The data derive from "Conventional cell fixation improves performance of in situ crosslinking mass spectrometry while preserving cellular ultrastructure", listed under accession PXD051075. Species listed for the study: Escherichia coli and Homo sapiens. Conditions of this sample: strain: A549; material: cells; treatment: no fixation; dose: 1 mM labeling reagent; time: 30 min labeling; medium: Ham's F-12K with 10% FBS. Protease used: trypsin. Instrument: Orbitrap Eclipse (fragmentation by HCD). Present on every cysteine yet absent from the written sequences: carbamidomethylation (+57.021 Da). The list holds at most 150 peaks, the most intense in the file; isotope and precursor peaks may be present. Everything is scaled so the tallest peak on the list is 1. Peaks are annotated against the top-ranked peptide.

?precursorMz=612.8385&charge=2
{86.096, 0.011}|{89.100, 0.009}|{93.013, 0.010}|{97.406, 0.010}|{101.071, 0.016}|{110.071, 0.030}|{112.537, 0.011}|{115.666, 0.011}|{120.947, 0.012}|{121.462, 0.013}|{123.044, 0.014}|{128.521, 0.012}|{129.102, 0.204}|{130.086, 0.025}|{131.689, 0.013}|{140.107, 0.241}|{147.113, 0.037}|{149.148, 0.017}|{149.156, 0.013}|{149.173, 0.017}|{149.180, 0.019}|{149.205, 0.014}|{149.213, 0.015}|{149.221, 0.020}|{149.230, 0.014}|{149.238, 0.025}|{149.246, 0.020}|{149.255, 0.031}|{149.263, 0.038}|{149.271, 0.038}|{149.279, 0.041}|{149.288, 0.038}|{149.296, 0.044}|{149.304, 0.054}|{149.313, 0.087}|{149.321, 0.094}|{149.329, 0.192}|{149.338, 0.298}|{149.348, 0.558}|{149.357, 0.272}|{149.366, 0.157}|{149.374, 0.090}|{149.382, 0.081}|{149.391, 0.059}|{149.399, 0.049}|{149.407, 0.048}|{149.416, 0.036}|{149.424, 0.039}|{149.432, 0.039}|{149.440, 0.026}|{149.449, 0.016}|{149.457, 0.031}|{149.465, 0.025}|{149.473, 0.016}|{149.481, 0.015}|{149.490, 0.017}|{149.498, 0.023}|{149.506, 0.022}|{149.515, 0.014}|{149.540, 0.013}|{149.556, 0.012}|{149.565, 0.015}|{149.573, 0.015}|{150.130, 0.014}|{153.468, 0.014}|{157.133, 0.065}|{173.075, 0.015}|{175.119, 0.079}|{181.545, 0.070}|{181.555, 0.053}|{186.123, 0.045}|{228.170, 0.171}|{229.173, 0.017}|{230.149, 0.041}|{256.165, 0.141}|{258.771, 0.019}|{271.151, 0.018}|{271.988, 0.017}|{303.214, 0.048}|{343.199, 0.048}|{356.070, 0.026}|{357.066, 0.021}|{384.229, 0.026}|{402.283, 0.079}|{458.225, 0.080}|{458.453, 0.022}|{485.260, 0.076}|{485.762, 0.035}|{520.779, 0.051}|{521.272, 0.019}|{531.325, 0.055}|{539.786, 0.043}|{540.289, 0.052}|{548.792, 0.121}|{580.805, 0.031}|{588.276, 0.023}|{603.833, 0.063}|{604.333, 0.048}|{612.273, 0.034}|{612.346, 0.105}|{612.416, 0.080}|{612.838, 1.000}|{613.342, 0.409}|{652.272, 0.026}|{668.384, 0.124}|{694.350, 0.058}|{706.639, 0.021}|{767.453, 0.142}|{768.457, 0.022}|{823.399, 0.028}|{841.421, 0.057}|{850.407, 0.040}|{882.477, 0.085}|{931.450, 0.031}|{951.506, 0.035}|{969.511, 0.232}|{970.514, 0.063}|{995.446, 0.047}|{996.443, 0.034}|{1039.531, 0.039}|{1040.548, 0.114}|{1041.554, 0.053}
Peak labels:
147.11: y_1 +K
303.21: y_2 +R
402.28: y_3 +V
531.33: y_4 +E
668.38: y_5 +H
767.45: y_6 +V
384.23: y_6(2+)
882.48: y_7 +D
969.51: y_8 +S
485.26: y_8(2+)
1040.55: y_9 +A
520.78: y_9(2+)
256.17: b_2 +K[Propionyl]A
343.20: b_3 +S
458.23: b_4 +D
694.35: b_6 +VH
823.40: b_7 +E
539.79: b_9(2+) +VR
129.10: y_1-H2O
130.09: y_1-NH3
951.51: y_8-H2O
157.13: a_1
228.17: a_2
603.83: prec-H2O(2+)
612.84: prec(2+)
110.07: immonium H
229.17: a_2 isotope
485.76: y_8(2+) isotope
540.29: b_9(2+) isotope
604.33: prec-H2O(2+) isotope
613.34: prec(2+) isotope
768.46: y_6 isotope
970.51: y_8 isotope
1041.55: y_9 isotope
Sequence: K[Propionyl]ASDVHEVRK
Assignment confidence: strong
Modifications: propionylation on K1 | Calculated mass: 1223.6622 Da | Mass error: +0.2 ppm | Share of listed intensity explained: 46% | Bond coverage: 9 of 9 | Protein match: Pyruvate kinase PKM (PKM, P14618) | Residues: 247-256 | Observed mass: 1223.662 Da | Order not fixed by the main ion series: none